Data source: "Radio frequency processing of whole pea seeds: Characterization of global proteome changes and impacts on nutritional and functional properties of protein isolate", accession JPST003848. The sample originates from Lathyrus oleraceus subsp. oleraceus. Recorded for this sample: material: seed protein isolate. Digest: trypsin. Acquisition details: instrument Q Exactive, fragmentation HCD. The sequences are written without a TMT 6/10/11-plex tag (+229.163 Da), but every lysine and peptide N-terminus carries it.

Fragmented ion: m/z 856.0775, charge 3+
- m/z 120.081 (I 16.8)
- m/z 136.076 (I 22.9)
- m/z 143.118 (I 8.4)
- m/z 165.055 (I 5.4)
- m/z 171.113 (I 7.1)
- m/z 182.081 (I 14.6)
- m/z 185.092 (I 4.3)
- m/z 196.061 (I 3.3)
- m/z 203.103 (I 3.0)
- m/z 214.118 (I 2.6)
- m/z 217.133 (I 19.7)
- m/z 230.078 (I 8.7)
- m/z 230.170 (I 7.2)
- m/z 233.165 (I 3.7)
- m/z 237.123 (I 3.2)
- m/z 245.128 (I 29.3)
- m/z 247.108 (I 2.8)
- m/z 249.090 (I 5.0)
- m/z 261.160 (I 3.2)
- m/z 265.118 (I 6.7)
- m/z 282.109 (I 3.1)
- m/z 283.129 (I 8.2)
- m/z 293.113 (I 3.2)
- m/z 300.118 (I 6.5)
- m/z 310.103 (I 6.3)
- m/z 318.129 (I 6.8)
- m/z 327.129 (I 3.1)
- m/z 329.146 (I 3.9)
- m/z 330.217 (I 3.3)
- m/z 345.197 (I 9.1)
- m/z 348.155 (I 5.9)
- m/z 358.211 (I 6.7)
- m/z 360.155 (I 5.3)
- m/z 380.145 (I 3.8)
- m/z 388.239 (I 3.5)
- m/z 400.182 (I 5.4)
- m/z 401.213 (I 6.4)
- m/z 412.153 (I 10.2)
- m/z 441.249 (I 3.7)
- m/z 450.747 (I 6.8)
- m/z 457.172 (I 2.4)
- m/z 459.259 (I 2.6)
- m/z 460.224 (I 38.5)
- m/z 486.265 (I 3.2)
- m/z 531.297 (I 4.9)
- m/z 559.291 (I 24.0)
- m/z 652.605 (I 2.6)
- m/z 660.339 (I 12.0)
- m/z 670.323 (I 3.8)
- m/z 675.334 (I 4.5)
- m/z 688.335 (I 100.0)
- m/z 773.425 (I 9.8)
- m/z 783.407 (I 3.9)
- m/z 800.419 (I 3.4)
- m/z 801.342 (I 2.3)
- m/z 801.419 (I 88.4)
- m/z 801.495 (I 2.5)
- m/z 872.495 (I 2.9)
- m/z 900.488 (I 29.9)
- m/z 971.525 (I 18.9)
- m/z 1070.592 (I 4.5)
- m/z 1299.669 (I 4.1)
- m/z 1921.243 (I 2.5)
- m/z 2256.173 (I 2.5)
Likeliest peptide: DDVELVAVNDPFITTDYM[Oxidation]TY (confidence 95%) or DDVELVAVNDP[Oxidation]FITTDYMTY (confidence 5%)
Same sequence; the site is what is uncertain.
Modified residues: oxidation on M18; Calculated mass: 2565.2035 Da; Explained intensity: 88%; Bond coverage: 11 of 19; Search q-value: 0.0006; Specificity: one end was not made by the enzyme
Peak labels under the best match:
ion	m/z
b4	688.335
b5	801.419
b2	460.224
b6	900.488
internal-PF	245.128
b3	559.291
immonium Y	136.076
internal-PF-CO	217.133
b7	971.525
immonium F	120.081
y1	182.081
a4	660.339
y3-H2O	412.153
a5	773.425
b1	345.197
internal-ND	230.078
internal-VA-CO	143.118
y2	283.129
intact tag	230.170
internal-VA	171.113
internal-TTD	318.129
y2-H2O	265.118
internal-PFI	358.211
internal-TTD-H2O	300.118
internal-AVND	400.182
internal-DPF	360.155
internal-M[Oxidation]T	249.090
a3	531.297
internal-PFITTD	675.334
b8	1070.592
internal-TT-H2O	185.092
b10	1299.669
b5-H2O	783.407
internal-VND	329.146
b4-H2O	670.323
internal-TDY	380.145
internal-FI-CO	233.165
internal-FI	261.160
internal-NDP	327.129
internal-TT	203.103
a6	872.495
internal-VN	214.118
internal-PFIT	459.259